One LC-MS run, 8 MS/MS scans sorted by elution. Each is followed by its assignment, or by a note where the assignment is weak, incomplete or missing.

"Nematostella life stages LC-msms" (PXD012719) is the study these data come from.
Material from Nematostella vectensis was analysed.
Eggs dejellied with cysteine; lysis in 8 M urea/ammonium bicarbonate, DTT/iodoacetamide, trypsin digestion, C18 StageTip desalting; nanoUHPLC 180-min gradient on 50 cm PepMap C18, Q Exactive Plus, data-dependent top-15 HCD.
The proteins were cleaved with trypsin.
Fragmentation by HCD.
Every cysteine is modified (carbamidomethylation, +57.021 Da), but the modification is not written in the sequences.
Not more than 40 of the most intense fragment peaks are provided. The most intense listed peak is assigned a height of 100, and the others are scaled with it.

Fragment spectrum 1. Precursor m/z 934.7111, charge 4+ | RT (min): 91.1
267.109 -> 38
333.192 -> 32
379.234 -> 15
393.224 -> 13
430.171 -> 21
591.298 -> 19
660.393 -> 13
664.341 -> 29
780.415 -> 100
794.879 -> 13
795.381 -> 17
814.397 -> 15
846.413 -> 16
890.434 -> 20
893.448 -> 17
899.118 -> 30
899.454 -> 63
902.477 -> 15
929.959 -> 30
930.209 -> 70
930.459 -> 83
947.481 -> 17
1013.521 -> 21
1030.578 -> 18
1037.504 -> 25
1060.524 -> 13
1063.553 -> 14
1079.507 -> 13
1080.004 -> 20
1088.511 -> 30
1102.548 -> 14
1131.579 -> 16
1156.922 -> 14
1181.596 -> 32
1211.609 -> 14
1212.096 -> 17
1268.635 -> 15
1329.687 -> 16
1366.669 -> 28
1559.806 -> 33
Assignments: 333.192 -> y2 +WK | 947.481 -> y8 | 1181.596 -> y10 +PH | 591.298 -> y10(2+) | 1559.806 -> y14 | 780.415 -> y14(2+) | 1013.521 -> y18(2+) | 1131.579 -> y20(2+) +HV | 1211.609 -> y21(2+) +C | 1102.548 -> y29(3+) | 1156.922 -> y30(3+) +Y | 267.109 -> b2 +EH | 430.171 -> b3 +Y | 1088.511 -> b18(2+) | 814.397 -> b21(3+) +PPA | 930.459 -> y8-NH3 | 1079.507 -> b18-H2O(2+) | 1080.004 -> b18-NH3(2+) | 929.959 -> parent-H2O(4+) | 930.209 -> parent-NH3(4+) | 379.234 -> PPAL internal | 393.224 -> HALA internal
Likeliest peptide: EHYKEGDEIVICHVSELHPPALPHALATEEWK selected as M+1 (fairly high, 90%)
Modifications: only the fixed ones | Elemental formula: C168H252N44O51S | Stretches of unproven order: E1-H2, K4-I11, H13-V14, S15-H18, P19-A21, P23-H24, A25-E30, W31-K32

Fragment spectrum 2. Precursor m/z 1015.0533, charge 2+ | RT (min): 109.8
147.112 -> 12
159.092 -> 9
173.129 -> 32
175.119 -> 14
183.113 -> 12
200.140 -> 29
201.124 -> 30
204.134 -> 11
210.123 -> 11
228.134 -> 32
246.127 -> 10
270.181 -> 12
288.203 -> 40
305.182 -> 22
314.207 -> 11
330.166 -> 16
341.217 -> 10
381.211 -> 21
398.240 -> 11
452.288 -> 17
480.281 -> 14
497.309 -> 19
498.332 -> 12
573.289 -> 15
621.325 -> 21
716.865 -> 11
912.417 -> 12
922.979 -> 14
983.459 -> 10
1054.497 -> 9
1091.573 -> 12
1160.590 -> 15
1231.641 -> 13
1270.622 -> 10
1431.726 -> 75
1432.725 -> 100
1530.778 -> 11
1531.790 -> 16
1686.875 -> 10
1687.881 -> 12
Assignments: 175.119 -> y1 +R | 288.203 -> y2 +I | 1091.573 -> y9 | 1431.726 -> y12 +PQD | 1530.778 -> y13 +V | 1686.875 -> y15 +GV | 228.134 -> b2 +QV | 341.217 -> b3 +I | 398.240 -> b4 +G | 497.309 -> b5 +V | 210.123 -> b2-H2O | 381.211 -> b4-NH3 | 480.281 -> b5-NH3 | 200.140 -> a2 | 270.181 -> VIG internal | 314.207 -> TVL internal | 1432.725 -> y12 13C | 1531.790 -> y13 13C | 1687.881 -> y15 13C
Likeliest peptide: QVIGVVPQDTVLFNNDIR selected as M+2 (fairly high, 90%)
Modifications: none | Elemental formula: C90H147N25O28 | Stretches of unproven order: Q1-V2, P7-D9, T10-D16

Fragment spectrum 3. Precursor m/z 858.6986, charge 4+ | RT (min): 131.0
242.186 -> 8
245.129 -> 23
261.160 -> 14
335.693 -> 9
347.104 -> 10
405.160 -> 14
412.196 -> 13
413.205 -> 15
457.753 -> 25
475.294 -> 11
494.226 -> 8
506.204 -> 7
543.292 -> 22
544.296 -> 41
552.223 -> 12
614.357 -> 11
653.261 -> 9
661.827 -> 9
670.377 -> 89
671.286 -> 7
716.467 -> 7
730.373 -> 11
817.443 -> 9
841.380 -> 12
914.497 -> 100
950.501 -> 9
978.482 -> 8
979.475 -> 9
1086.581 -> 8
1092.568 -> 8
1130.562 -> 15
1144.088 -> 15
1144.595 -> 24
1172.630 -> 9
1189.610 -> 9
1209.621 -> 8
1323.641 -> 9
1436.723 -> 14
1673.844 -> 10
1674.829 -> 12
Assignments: 670.377 -> y6 | 335.693 -> y6(2+) | 817.443 -> y7 +F | 914.497 -> y8 +P | 457.753 -> y8(2+) | 1144.595 -> y10 +MV | 261.160 -> b2 +LF | 1086.581 -> b10 | 1673.844 -> b15 | 1144.088 -> b21(2+) | 1209.621 -> b22(2+) +M | 242.186 -> y2-H2O | 245.129 -> PF internal
Likeliest peptide: LFVGGLKNEQTEEDIKTALAEMVPFPPESIK selected as M+1 (fairly high, 85%); alternatively another sequence or form (very low, 15%)
Modifications: none | Elemental formula: C155H248N36O49S | Stretches of unproven order: L1-F2, V3-Q10, T11-I15, K16-E21, P26-K31

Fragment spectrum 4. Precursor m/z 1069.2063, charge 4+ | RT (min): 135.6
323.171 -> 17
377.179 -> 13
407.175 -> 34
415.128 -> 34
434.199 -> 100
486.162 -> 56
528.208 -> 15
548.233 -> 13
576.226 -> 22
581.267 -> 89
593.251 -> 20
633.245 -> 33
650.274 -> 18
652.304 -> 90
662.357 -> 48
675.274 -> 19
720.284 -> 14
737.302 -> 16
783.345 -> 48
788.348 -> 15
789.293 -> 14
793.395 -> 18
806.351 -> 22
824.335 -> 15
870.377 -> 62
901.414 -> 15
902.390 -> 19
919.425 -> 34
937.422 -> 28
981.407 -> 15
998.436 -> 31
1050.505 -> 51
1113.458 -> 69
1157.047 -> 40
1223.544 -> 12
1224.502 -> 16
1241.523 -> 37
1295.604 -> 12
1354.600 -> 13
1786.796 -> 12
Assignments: 377.179 -> y3 +SDR | 434.199 -> y4 +G | 581.267 -> y5 +F | 652.304 -> y6 +A | 783.345 -> y7 +M | 870.377 -> y8 +S | 998.436 -> y9 +Q | 1113.458 -> y10 +D | 1241.523 -> y11 +Q | 1354.600 -> y12 +L | 1050.505 -> b9 | 1786.796 -> b15 | 981.407 -> y9-NH3 | 548.233 -> y10-H2O(2+) | 1224.502 -> y11-NH3 | 528.208 -> b5-H2O | 675.274 -> b6-H2O | 407.175 -> MAFG internal
Likeliest peptide: EGVMEFLLMNHPLDCPICDQGGECDLQDQSMAFGSDR selected as M+2 (fairly high, 90%)
Modifications: only the fixed ones | Elemental formula: C176H271N49O63S6 | Stretches of unproven order: E1-M9, N10-C15, P16-D25, S35-R37

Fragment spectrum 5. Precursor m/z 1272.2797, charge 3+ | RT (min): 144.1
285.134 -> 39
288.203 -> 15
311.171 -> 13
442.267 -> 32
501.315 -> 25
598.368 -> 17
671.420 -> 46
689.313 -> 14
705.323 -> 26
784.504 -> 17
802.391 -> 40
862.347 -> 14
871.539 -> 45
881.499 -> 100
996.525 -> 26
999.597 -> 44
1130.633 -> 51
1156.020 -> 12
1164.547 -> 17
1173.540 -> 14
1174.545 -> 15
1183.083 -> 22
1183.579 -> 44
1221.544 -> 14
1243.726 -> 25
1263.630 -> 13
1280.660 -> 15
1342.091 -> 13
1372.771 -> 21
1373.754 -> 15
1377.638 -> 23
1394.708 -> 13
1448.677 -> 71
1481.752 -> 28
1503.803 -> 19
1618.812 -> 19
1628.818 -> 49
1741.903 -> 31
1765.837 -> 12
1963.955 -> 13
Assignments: 288.203 -> y2 +LR | 501.315 -> y4 +NV | 671.420 -> y6 +GL | 784.504 -> y7 +L | 871.539 -> y8 +S | 999.597 -> y9 +Q | 1130.633 -> y10 +M | 1243.726 -> y11 +L | 1372.771 -> y12 +E | 1503.803 -> y13 +M | 1618.812 -> y14 +D | 1183.083 -> y21(2+) | 285.134 -> b2 +HF | 705.323 -> b5 +PWH | 802.391 -> b6 +P | 1173.540 -> b9 +ELE | 1377.638 -> b11 +GF | 689.313 -> b11(2+) | 1448.677 -> b12 +A | 1342.091 -> b23(2+) | 1174.545 -> b9 13C | 1183.579 -> y21(2+) 13C
Likeliest peptide: HFPWHPELEGFAPGTFSEQDMELMQSLGLNVLR selected as M+2 (medium, 80%); alternatively HFPWHPELEGFAPGTFSEQ[Deamidated]DMELMQSLGLNVLR selected as M+1 (very low, 15%)

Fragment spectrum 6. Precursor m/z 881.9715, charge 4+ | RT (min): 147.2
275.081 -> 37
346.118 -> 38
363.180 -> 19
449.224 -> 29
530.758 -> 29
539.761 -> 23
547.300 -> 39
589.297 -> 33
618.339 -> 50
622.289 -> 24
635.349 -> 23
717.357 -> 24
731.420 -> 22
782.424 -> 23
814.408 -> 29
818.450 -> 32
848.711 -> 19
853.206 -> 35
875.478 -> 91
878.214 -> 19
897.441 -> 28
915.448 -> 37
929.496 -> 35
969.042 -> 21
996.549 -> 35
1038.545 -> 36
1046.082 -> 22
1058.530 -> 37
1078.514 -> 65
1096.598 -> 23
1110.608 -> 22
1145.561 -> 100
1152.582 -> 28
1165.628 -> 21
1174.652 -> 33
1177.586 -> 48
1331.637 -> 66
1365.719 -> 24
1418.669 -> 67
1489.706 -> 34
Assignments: 363.180 -> y3 +MGR | 547.300 -> y5 +AI | 618.339 -> y6 +A | 731.420 -> y7 +L | 818.450 -> y8 +S | 875.478 -> y9 +G | 1038.545 -> y10 +Y | 1152.582 -> y11 +N | 996.549 -> y18(2+) | 1046.082 -> y19(2+) +V | 814.408 -> b8 | 915.448 -> b9 +T | 1078.514 -> b10 +Y | 539.761 -> b10(2+) | 1177.586 -> b11 +V | 589.297 -> b11(2+) | 717.357 -> b13(2+) +QQ | 1165.628 -> y21-NH3(2+) | 897.441 -> b9-H2O | 449.224 -> b9-H2O(2+) | 530.758 -> b10-H2O(2+)
Likeliest peptide: DTRPTSGVTYVQQVIDKLKELNYGSLAAIMGR selected as M+1 (fairly high, 90%)
Modifications: none | Elemental formula: C154H255N43O49S | Stretches of unproven order: D1-V8, I15-L21, A28-I29, M30-R32

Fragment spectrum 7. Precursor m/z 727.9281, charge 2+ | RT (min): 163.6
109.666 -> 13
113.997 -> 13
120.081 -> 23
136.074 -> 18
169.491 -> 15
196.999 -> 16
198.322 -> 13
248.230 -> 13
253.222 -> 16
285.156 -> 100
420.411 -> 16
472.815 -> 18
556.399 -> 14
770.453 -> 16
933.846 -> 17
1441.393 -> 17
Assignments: no ion series assigned
Likeliest peptide: unknown

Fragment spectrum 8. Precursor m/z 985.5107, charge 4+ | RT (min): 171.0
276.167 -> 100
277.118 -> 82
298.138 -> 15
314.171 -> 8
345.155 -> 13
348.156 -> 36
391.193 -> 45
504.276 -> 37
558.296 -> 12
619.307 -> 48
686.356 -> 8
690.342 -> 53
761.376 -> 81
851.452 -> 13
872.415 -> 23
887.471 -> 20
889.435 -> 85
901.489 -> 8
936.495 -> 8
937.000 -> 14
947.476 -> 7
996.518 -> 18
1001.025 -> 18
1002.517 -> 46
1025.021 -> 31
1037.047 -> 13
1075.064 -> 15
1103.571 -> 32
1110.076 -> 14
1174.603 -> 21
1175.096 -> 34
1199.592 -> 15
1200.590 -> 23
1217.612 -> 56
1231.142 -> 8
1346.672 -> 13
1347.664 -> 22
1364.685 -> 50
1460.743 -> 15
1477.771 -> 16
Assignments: 276.167 -> y2 +TR | 391.193 -> y3 +D | 504.276 -> y4 +I | 619.307 -> y5 +D | 690.342 -> y6 +A | 761.376 -> y7 +A | 889.435 -> y8 +Q | 1002.517 -> y9 +I | 1103.571 -> y10 +T | 1217.612 -> y11 +N | 1364.685 -> y12 +F | 1477.771 -> y13 +L | 277.118 -> b2 +FE | 348.156 -> b3 +A | 996.518 -> b18(2+) | 1025.021 -> b19(2+) +G | 1110.076 -> b21(2+) +VA | 1174.603 -> b22(2+) +E | 1231.142 -> b23(2+) +L | 872.415 -> y8-NH3 | 1199.592 -> y11-H2O | 1200.590 -> y11-NH3 | 1346.672 -> y12-H2O | 1347.664 -> y12-NH3 | 1460.743 -> y13-NH3 | 851.452 -> y15-H2O(2+) | 936.495 -> y17-H2O(2+) | 937.000 -> y17-NH3(2+) | 298.138 -> EAP internal | 314.171 -> EAL internal | 558.296 -> PEALF internal | 1175.096 -> b22(2+) 13C
Likeliest peptide: FEAPEALFQPHLINVEGVGVAELLFNTIQAADIDTR selected as M+1 (medium, 75%); alternatively FEAPEALFQPHLIN[Deamidated]VEGVGVAELLFNTIQAADIDTR (very low, 5%); alternatively another sequence or form (very low, 20%)